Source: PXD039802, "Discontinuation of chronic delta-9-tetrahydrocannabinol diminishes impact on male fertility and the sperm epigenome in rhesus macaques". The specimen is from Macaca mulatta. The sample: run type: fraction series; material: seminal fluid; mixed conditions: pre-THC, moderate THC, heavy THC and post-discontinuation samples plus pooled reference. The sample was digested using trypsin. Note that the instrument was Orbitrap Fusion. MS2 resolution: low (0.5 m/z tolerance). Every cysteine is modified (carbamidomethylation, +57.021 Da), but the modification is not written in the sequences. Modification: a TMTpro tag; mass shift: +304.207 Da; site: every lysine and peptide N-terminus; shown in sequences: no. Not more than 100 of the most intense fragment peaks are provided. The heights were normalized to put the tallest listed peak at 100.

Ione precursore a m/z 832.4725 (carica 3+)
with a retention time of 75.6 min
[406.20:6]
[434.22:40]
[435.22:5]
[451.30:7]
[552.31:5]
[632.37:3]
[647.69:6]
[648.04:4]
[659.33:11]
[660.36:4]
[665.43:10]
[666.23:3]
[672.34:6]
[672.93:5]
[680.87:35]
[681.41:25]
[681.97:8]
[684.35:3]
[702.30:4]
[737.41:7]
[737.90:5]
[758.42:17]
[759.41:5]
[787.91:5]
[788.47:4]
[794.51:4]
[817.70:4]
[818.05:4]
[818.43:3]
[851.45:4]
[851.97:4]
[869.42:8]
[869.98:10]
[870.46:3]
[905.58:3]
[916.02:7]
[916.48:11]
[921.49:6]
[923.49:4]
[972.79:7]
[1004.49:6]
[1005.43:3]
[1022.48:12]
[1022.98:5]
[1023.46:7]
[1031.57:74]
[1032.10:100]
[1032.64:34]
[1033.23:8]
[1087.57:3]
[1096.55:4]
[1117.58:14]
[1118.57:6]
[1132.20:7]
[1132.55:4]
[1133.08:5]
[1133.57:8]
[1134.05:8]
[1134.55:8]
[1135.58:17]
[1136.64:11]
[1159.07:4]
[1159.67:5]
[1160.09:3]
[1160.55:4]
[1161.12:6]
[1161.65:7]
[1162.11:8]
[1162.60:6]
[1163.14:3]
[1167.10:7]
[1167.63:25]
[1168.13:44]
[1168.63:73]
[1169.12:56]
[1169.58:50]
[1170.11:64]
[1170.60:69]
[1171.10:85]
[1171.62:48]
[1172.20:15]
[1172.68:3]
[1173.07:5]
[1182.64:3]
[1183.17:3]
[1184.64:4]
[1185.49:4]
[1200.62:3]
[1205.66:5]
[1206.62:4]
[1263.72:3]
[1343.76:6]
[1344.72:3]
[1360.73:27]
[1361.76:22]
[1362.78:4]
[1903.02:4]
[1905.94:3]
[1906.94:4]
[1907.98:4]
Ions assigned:
* 451.30 = y1 +K
* 552.31 = y2 +T
* 665.43 = y3 +L
* 794.51 = y4 +E
* 923.49 = y5 +E
* 1263.72 = y8 +PSR
* 632.37 = y8^2
* 1360.73 = y9 +P
* 680.87 = y9^2
* 737.41 = y10^2 +L
* 787.91 = y11^2 +T
* 869.98 = y12^2 +Y
* 1031.57 = y15^2 +PQV
* 434.22 = b1 +E
* 659.33 = b3 +PQ
* 758.42 = b4 +V
* 921.49 = b5 +Y
* 1022.48 = b6 +T
* 1135.58 = b7 +L
* 851.45 = b12^2
* 916.48 = b13^2 +E
* 905.58 = y5-H2O
* 1343.76 = y9-NH3
* 1004.49 = b6-H2O
* 1117.58 = b7-H2O
* 406.20 = a1
* 435.22 = b1 M+1
* 660.36 = b3 M+1
* 666.23 = y3 M+1
* 759.41 = b4 M+1
* 1136.64 = b7 M+1
* 1344.72 = y9-NH3 M+1
* 1361.76 = y9 M+1
Top hit: EPQVYTLPPSREELTK
Match probability: 0.99
Chemical formula: C100[13C]14H185N23[15N]4O34; Theoretical neutral mass: 2494.3928 Da; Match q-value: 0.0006; Neutral mass: 2494.396 Da